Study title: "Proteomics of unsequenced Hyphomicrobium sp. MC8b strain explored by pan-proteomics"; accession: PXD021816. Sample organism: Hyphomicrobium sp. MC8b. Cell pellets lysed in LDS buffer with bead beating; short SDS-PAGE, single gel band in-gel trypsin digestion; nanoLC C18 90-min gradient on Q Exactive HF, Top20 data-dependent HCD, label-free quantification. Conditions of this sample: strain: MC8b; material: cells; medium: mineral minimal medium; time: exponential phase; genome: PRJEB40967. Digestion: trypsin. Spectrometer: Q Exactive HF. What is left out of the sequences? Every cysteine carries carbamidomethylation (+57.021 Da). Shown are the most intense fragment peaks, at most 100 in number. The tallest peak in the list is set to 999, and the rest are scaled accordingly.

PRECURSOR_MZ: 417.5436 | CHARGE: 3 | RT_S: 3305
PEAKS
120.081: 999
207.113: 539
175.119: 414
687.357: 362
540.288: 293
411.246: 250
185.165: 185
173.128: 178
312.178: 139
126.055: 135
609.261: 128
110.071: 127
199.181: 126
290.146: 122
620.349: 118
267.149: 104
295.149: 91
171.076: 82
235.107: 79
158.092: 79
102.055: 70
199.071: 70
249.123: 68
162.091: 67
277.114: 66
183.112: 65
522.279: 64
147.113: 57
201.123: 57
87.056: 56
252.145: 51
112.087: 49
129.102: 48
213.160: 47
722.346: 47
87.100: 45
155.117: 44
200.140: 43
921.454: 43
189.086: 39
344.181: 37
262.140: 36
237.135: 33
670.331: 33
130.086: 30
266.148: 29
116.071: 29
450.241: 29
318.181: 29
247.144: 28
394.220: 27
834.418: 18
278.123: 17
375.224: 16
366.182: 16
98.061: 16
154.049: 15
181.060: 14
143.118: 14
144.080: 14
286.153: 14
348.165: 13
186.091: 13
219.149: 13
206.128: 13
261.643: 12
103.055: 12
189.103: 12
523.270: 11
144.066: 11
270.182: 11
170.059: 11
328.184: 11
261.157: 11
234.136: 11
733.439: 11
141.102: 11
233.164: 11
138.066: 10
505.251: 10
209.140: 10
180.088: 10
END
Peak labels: y1 +R (175.12), y2 +H (312.18), y3 +V (411.25), y3 2+ (206.13), y4 +E (540.29), y5 +F (687.36), y5 2+ (344.18), y6 +F (834.42), y7 +S (921.45), y1-NH3 (158.09), y2-NH3 (295.15), y3-NH3 (394.22), y4-H2O (522.28), y4-H2O 2+ (261.64), y5-NH3 (670.33), b2-H2O (199.07), a1 (102.06), a2 (189.09), internal SL-CO (173.13), internal SL-H2O (183.11), internal SL (201.12), internal SF-CO (207.11), internal VH-CO (209.14), internal SF (235.11), internal VH (237.14), imm. H (110.07), imm. R-NH3 (112.09), imm. F (120.08)
Peptide call: ESLSFFEVHR [0.99]
Modifications: none
Elemental formula: C57H83N15O17
Mass error: -0.1 ppm
Share of listed intensity explained: 66%
Backbone bonds with an ion: 7 of 9
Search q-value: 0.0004
Residues the ladder does not order: E1-L3